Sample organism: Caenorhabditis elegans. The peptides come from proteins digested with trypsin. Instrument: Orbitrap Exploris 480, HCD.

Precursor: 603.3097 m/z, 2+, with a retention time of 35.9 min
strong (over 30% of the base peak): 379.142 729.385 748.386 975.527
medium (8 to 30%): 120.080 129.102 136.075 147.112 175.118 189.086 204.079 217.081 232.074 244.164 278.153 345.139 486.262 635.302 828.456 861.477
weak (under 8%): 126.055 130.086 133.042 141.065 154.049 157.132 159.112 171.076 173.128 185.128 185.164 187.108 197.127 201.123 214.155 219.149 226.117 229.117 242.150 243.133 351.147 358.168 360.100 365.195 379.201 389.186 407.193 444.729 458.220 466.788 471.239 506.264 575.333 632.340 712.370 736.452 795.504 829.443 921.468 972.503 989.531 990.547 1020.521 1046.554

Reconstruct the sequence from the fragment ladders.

Given a precursor m/z of 603.3097 and a charge of 2+, the neutral mass equals 1204.605 Da.

y-ion series, C-terminus onward, starting at 19.018 (water plus a proton):
y1 147.112: +128.094 = K
y2 278.153: +131.041 = M
y3 407.193: +129.040 = E
y4 506.264: +99.071 = V
y5 635.302: +129.038 = E
y6 748.386: +113.084 = L/I
y7 861.477: +113.091 = L/I
y8 989.531: +128.054 = Q
Step from the last y ion to MH+: 216.08 = possibly D + T, or E + S (order not shown)

For the b series, read from the N-terminus and start from a proton (1.007):
b2 217.081: +216.074 = possibly D + T, or E + S (order not shown)
b3 345.139: +128.058 = Q
b4 458.220: +113.081 = L/I

Reading, N- to C-terminus: [216.074 Da]QLLEVEMK (unresolved stretches are given as masses). L = Leu or Ile.

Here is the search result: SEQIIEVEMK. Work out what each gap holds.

The gap of 216.074 is SE, calculated 216.075.
Total: 1204.601 Da calculated, 1204.605 Da from the precursor.

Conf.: 0.99
Assignments: {"y6": 748.386, "a2": 189.086, "b2": 217.081, "b3": 345.139, "y7": 861.477, "y8-H2O++": 486.262, "y5": 635.302, "y1-H2O": 129.102, "y1": 147.112, "y2": 278.153, "y8": 989.531, "y3": 407.193, "y4": 506.264, "y8-NH3": 972.503, "y3-H2O": 389.186, "b4": 458.220, "y1-NH3": 130.086, "int(IEVE)": 471.239}